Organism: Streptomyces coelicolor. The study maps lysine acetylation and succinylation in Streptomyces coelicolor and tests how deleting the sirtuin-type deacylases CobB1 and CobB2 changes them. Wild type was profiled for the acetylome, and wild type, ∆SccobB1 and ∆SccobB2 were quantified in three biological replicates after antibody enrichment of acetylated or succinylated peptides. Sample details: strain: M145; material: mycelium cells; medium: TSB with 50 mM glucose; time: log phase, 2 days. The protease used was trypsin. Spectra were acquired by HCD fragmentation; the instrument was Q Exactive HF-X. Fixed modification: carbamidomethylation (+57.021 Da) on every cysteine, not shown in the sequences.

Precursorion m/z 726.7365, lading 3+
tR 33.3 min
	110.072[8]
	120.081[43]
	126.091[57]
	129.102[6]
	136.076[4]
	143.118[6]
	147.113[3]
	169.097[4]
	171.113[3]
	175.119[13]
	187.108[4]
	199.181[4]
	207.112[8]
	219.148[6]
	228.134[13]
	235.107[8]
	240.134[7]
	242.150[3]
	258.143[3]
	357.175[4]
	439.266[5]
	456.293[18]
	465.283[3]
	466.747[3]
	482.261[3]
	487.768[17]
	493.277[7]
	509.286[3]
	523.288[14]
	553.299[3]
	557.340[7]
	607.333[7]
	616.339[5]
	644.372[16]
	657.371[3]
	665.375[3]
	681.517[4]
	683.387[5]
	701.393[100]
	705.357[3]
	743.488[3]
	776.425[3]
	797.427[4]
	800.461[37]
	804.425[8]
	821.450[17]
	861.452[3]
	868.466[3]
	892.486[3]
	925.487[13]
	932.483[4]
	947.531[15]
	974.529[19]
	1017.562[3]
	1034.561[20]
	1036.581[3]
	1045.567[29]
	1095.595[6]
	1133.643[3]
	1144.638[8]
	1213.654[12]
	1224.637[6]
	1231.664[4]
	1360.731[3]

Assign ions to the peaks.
{"immonium H": 110.072, "immonium F": 120.081, "immonium K(ac)-NH3": 126.091, "immonium K(ac)": 143.118, "internal VS-H2O": 169.097, "internal AV": 171.113, "y1": 175.119, "internal VS": 187.108, "a2": 199.181, "internal SF-CO": 207.112, "internal SF": 235.107, "internal AVS-H2O": 240.134, "internal K(ac)A": 242.150, "internal AVS": 258.143, "y4-NH3": 439.266, "y4": 456.293, "a4": 465.283, "internal PDVK(ac)": 482.261, "b8(2+)": 487.768, "b4": 493.277, "b9(2+)": 523.288, "internal PDVK(ac)A": 553.299, "y5": 557.340, "b11-H2O(2+)": 607.333, "b11(2+)": 616.339, "y6": 644.372, "y7-H2O": 683.387, "y7": 701.393, "b6": 705.357, "a7": 776.425, "y8": 800.461, "b7": 804.425, "y9": 947.531, "b8": 974.529, "y10": 1034.561, "b9": 1045.567, "b10": 1144.638, "b11-H2O": 1213.654, "b11": 1231.664, "b12-H2O": 1360.731}

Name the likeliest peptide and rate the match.
LLEHPDVK(ac)AVSFVGSTPIAR (prob. 0.99)

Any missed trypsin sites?
There are none.